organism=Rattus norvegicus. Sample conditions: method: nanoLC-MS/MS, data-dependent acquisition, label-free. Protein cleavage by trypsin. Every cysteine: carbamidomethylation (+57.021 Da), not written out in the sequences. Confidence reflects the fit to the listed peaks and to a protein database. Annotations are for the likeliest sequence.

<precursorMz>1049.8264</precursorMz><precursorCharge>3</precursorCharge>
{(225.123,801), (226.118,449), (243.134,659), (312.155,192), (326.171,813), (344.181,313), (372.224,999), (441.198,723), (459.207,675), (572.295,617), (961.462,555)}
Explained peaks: b2-H2O+ at 225.123 | internal-PQ at 226.118 | b2+ at 243.134 | b3-H2O+ at 326.171 | b3+ at 344.181 | y3+ at 372.224 | b4-H2O+ at 441.198 | b4+ at 459.207 | b5+ at 572.295 | y8+ at 961.462
Matches: {"(+42.01)-SITDILSAEDIAAALQECQDPDTFEPQK": "uncertain"}
Neutral mass: 3146.457 Da